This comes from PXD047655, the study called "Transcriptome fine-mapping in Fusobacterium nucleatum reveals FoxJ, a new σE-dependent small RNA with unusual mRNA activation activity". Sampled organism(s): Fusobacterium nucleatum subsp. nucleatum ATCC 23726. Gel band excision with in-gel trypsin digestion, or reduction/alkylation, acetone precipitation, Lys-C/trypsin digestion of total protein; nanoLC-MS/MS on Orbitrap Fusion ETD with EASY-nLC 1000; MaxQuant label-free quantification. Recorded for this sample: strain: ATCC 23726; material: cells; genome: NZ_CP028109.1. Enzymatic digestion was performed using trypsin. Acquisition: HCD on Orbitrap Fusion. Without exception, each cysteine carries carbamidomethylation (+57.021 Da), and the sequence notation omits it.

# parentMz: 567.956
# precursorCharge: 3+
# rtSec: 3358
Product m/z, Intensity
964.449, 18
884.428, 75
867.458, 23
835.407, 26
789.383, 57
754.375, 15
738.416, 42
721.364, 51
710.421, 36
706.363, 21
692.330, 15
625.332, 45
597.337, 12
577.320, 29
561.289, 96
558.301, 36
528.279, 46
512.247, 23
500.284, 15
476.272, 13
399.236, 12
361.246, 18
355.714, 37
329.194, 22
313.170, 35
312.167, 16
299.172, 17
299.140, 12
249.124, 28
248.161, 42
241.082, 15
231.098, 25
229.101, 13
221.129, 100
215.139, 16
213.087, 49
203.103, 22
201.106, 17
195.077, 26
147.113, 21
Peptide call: IEREPLEEETDITK - 0.99
Formula: C72H120N18O29 | Monoisotopic mass: 1700.8469 Da | Bonds covered: 11 of 13 | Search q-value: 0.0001 | Protein: GTPase Obg (obg, Q8RHS8) | Taxon: Fusobacterium nucleatum | Precursor neutral mass: 1700.846 Da | Order not fixed by the main ion series: I1-R3
Fragment annotation:
y12-H2O 2+ 721.36
b4 528.28
b5 625.33
y2 248.16
b6 738.42
a6 710.42
b5 2+ 313.17
y5 577.32
y7 835.41
b7 867.46
internal EREP 512.25
y1 147.11
y6 706.36
y3 361.25
y8 964.45
a2 215.14
a4 500.28
y4 476.27
b3 399.24
a5 597.34